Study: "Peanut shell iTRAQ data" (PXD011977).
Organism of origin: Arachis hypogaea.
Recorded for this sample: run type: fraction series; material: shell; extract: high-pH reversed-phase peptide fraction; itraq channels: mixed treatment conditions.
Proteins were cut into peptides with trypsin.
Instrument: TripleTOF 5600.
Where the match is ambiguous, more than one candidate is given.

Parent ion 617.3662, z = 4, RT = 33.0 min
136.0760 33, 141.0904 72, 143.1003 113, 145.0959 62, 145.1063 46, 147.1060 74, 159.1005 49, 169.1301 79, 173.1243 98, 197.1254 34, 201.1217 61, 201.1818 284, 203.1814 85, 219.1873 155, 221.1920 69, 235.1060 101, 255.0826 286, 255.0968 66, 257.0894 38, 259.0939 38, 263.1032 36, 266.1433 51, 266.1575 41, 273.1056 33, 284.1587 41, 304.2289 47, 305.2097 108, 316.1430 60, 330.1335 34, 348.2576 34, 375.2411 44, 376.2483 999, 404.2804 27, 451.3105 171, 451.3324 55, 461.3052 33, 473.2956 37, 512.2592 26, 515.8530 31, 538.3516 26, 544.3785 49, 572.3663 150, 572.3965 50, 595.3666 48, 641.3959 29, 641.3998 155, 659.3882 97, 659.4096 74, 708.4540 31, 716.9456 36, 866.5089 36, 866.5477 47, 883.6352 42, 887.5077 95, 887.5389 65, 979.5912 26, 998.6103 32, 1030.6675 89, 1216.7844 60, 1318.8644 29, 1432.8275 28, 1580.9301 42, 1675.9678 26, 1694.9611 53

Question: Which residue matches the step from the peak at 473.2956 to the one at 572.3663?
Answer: Taking the difference yields 99.0707, in agreement with valine (V), residue mass 99.0684.

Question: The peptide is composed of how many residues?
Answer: 14 residues long.

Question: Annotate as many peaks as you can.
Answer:
- y1, 451.3105
- y2, 883.6352
- y3, 1030.6675
- y3^2+, 515.8530
- y5, 1216.7844
- y7^2+, 716.9456
- y9, 1694.9611
- b1, 376.2483
- b2, 473.2956
- b3, 572.3663
- b4, 659.4096
- b6, 887.5077
- b4-18, 641.3959
- a1, 348.2576
- a3, 544.3785
- int. PVS, 284.1587
- whole tag, 305.2097

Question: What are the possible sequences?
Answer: [+304.2054]-APVSLDFDTSVFK[+304.2054]K[+304.2054] [99%]

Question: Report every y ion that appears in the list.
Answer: y1, y2, y3, y5, y7 and y9.